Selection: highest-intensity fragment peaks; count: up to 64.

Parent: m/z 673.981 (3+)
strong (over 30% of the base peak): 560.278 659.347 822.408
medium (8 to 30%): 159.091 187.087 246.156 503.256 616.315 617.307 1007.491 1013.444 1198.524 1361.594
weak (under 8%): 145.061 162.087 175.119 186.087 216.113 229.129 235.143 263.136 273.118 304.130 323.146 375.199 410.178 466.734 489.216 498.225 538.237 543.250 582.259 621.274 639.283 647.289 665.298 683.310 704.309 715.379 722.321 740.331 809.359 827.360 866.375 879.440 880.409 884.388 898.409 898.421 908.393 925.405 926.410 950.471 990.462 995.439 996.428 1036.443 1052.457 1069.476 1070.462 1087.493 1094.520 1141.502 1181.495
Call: none found

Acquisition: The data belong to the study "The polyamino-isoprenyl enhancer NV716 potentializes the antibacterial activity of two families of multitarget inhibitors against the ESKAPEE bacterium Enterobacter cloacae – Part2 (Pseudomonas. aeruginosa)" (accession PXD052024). The material is from Pseudomonas aeruginosa BWHPSA046. Enzyme used for proteolysis: trypsin. Instrument | Q Exactive Plus. Processing: isotope clusters collapsed and converted to charge 1; other peaks left as measured.